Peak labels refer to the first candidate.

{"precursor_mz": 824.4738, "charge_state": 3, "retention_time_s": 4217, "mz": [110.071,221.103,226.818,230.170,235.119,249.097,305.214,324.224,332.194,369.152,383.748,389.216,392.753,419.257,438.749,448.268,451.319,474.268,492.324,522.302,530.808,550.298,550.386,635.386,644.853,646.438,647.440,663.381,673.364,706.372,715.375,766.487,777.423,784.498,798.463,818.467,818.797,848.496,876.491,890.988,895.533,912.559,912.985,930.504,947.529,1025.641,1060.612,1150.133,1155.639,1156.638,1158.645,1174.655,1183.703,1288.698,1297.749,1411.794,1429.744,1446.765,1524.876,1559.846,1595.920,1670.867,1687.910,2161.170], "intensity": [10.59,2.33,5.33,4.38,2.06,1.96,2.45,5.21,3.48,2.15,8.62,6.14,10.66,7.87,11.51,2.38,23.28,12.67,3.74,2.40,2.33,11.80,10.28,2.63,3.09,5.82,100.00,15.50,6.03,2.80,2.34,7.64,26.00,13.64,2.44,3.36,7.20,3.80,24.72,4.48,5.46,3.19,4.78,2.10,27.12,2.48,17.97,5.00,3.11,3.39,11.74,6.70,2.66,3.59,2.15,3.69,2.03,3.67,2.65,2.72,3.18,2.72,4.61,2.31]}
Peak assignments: [(647.440, "y3"), (947.529, "b6"), (777.423, "b4"), (876.491, "b5"), (451.319, "y1"), (1060.612, "b7"), (663.381, "b3"), (784.498, "y4"), (550.298, "b2"), (392.753, "y4^2+"), (110.071, "imm H"), (550.386, "y2"), (419.257, "b1"), (766.487, "y4-H2O"), (818.797, "precursor-NH3^3+"), (1174.655, "b8"), (895.533, "y5-NH3"), (324.224, "y3^2+"), (912.985, "b14^2+"), (1687.910, "b13"), (848.496, "a5"), (1411.794, "y10"), (1446.765, "b11"), (1288.698, "b9"), (1156.638, "b8-H2O"), (818.467, "precursor-H2O^3+"), (912.559, "y5"), (1595.920, "y12"), (1670.867, "b13-NH3"), (1559.846, "b12"), (1183.703, "y8"), (1524.876, "y11"), (635.386, "a3"), (1025.641, "y6"), (305.214, "cleaved tag"), (798.463, "y12^2+"), (522.302, "a2"), (448.268, "y5-NH3^2+"), (1297.749, "y9"), (930.504, "b6-NH3"), (235.119, "int(HP)"), (1429.744, "b11-NH3")]
Assignment: [+304.2071]-NMINVALNNGTLQHPVK[+304.2071] (confidence 0.99)
PTMs: a TMTpro tag on the N-terminus and a TMTpro tag on K17
Calculated monoisotopic mass: 2470.3975 Da
Error: +0.8 ppm
Intensity explained: 78%
Backbone bonds with an ion: 15 of 16
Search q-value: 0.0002
Order taken from the database: G10-T11

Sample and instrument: Proteolysis was carried out with trypsin. What were the spectra measured on? Orbitrap Fusion Lumos.